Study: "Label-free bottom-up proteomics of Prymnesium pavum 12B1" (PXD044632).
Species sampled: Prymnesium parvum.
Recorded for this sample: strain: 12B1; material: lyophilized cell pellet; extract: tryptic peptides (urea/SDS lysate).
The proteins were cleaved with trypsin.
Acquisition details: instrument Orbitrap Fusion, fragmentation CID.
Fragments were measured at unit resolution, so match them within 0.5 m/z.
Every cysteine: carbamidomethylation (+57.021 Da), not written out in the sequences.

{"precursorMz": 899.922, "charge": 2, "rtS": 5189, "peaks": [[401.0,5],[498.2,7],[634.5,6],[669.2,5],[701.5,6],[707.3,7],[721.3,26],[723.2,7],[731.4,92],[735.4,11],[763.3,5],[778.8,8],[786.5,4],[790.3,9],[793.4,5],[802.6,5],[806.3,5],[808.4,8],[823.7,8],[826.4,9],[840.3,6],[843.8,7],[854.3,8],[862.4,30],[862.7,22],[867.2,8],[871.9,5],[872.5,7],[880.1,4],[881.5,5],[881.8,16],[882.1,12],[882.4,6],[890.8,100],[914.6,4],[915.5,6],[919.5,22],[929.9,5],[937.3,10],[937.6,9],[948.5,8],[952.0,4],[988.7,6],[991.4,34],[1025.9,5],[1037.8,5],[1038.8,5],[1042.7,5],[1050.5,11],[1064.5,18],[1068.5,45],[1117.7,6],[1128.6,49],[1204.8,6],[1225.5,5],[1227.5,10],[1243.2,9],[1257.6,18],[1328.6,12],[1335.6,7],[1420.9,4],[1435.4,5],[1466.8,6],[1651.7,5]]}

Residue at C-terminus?
Arginine (R).

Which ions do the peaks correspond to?
634.5 -> y6+, 731.4 -> y7+ +P, 862.4 -> y8+ +M, 991.4 -> y9+ +E, 1128.6 -> y10+ +H, 1257.6 -> y11+ +E, 1328.6 -> y12+ +A, 721.3 -> y13++ +L, 778.8 -> y14++ +D, 808.4 -> b7+, 937.3 -> b8+ +E, 1068.5 -> b9+ +M, 1335.6 -> b12+ +PGL, 1466.8 -> b13+ +M, 1651.7 -> y15-H2O+, 826.4 -> y15-H2O++, 790.3 -> b7-H2O+, 919.5 -> b8-H2O+, 1050.5 -> b9-H2O+, 890.8 -> prec-H2O++

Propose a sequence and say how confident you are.
ELDLAEHEMPGLMSAR
Probability: 0.85
Lower-ranked matches: ELDLAEHEMPGLM(+15.99)AAR, probability 0.10